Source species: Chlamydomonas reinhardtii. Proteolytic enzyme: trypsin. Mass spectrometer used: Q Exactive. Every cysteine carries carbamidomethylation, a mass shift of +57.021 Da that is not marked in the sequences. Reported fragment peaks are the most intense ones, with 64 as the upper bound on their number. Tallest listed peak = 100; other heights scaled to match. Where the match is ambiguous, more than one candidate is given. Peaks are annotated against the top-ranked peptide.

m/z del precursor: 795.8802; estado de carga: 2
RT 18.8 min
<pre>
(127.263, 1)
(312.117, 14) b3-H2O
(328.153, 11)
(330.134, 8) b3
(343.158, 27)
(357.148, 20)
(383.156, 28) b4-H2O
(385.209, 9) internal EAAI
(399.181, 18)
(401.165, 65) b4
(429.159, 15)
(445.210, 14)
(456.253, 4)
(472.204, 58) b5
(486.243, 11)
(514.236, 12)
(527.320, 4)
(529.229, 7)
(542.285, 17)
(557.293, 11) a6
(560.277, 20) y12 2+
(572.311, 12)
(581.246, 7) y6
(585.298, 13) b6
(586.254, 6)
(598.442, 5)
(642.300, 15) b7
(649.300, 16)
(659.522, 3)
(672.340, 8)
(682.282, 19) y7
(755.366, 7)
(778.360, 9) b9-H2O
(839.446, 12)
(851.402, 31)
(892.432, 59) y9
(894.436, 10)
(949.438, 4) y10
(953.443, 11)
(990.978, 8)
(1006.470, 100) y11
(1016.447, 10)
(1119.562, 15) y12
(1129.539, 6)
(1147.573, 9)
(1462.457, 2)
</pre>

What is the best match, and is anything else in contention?
AEEAAIGGPITSSGGHH
How sure: 0.99

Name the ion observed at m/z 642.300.
The annotation at m/z 642.300 is b7, which stands for the first 7 residues (AEEAAIG), charge 1+.

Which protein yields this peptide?
Uncharacterized protein (CHLRE_03g206450v5, A0A2K3DYZ8), residues 48 to 64.

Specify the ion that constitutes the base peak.
The peak at m/z 1006.470 belongs to y11, i.e. the last 11 residues (GGPITSSGGHH), charge 1+.

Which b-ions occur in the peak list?
b3, b4, b5, b6 and b7.